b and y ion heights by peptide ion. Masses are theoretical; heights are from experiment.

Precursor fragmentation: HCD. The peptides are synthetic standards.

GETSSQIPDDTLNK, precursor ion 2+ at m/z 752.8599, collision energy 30
Peak: 147.113 / 32 <y1>
Peak: 187.071 / 103 <b2>
Peak: 261.156 / 62 <y2>
Peak: 288.119 / 76 <b3>
Peak: 374.240 / 22 <y3>
Peak: 375.151 / 28 <b4>
Peak: 462.183 / 27 <b5>
Peak: 475.287 / 28 <y4>
Peak: 590.314 / 43 <y5>
Peak: 609.304 / 11 <y11²⁺>
Peak: 659.828 / 29 <y12²⁺>
Peak: 703.326 / 155 <b7>
Peak: 705.341 / 37 <y6>
Peak: 802.394 / 999 <y7>
Peak: 915.478 / 176 <y8>
Peak: 1043.537 / 40 <y9>
Peak: 1130.569 / 89 <y10>
Peak: 1217.601 / 38 <y11>

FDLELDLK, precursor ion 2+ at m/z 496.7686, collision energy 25
Peak: 147.113 / 52 <y1>
Peak: 260.197 / 256 <y2>
Peak: 263.103 / 549 <b2>
Peak: 365.721 / 61 <y6²⁺>
Peak: 375.224 / 73 <y3>
Peak: 376.187 / 79 <b3>
Peak: 423.234 / 3 <y7²⁺>
Peak: 488.308 / 213 <y4>
Peak: 505.229 / 52 <b4>
Peak: 617.350 / 369 <y5>
Peak: 730.435 / 999 <y6>
Peak: 733.340 / 48 <b6>
Peak: 845.461 / 562 <y7>

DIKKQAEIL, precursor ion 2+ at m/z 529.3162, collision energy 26
Peak: 132.102 / 124 <y1>
Peak: 229.118 / 261 <b2>
Peak: 245.186 / 319 <y2>
Peak: 342.706 / 11 <b6²⁺>
Peak: 357.213 / 15 <b3>
Peak: 374.229 / 23 <y3>
Peak: 407.227 / 236 <b7²⁺>
Peak: 415.261 / 360 <y7²⁺>
Peak: 445.266 / 12 <y4>
Peak: 463.769 / 999 <b8²⁺>
Peak: 471.803 / 712 <y8²⁺>
Peak: 485.308 / 29 <b4>
Peak: 573.324 / 15 <y5>
Peak: 613.367 / 51 <b5>
Peak: 684.404 / 75 <b6>
Peak: 701.419 / 142 <y6>
Peak: 813.446 / 349 <b7>
Peak: 829.514 / 193 <y7>
Peak: 926.531 / 101 <b8>

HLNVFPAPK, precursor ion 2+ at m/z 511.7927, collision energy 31
Peak: 147.113 / 135 <y1>
Peak: 244.166 / 999 <y2>
Peak: 251.150 / 553 <b2>
Peak: 306.169 / 49 <b5²⁺>
Peak: 315.203 / 43 <y3>
Peak: 354.695 / 44 <b6²⁺>
Peak: 365.193 / 88 <b3>
Peak: 412.255 / 403 <y4>
Peak: 464.262 / 242 <b4>
Peak: 559.324 / 133 <y5>
Peak: 611.330 / 401 <b5>
Peak: 658.392 / 52 <y6>
Peak: 708.383 / 42 <b6>
Peak: 772.435 / 498 <y7>
Peak: 779.420 / 315 <b7>
Peak: 885.519 / 292 <y8>

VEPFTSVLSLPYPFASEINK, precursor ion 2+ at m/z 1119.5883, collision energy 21
Peak: 147.113 / 14 <y1>
Peak: 229.118 / 25 <b2>
Peak: 261.156 / 49 <y2>
Peak: 326.171 / 11 <b3>
Peak: 374.240 / 30 <y3>
Peak: 473.239 / 23 <b4>
Peak: 503.282 / 25 <y4>
Peak: 574.287 / 45 <b5>
Peak: 590.314 / 57 <y5>
Peak: 661.319 / 69 <b6>
Peak: 760.388 / 161 <b7>
Peak: 873.472 / 246 <b8>
Peak: 905.473 / 160 <y8>
Peak: 960.504 / 122 <b9>
Peak: 1005.533 / 401 <y18²⁺>
Peak: 1068.536 / 22 <y9>
Peak: 1070.054 / 8 <y19²⁺>
Peak: 1073.588 / 200 <b10>
Peak: 1165.589 / 999 <y10>
Peak: 1170.641 / 10 <b11>
Peak: 1278.673 / 162 <y11>
Peak: 1333.704 / 28 <b12>
Peak: 1365.705 / 236 <y12>
Peak: 1478.789 / 174 <y13>
Peak: 1577.825 / 40 <b14>
Peak: 1577.857 / 40 <y14>
Peak: 1648.862 / 6 <b15>
Peak: 1664.889 / 30 <y15>
Peak: 1765.937 / 13 <y16>

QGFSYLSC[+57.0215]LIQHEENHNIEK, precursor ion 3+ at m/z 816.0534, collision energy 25
Peak: 147.113 / 24 <y1>
Peak: 186.087 / 104 <b2>
Peak: 276.155 / 22 <y2>
Peak: 333.156 / 156 <b3>
Peak: 420.188 / 23 <b4>
Peak: 575.268 / 35 <y9²⁺>
Peak: 639.297 / 74 <y10²⁺>
Peak: 695.839 / 28 <y11²⁺>
Peak: 752.381 / 104 <y12²⁺>
Peak: 783.367 / 29 <b7>
Peak: 832.396 / 196 <y13²⁺>
Peak: 875.912 / 999 <y14²⁺>
Peak: 932.455 / 823 <y15²⁺>
Peak: 1013.986 / 399 <y16²⁺>
Peak: 1057.502 / 649 <y17²⁺>
Peak: 1131.036 / 345 <y18²⁺>
Peak: 1149.528 / 38 <y9>
Peak: 1159.547 / 207 <y19²⁺>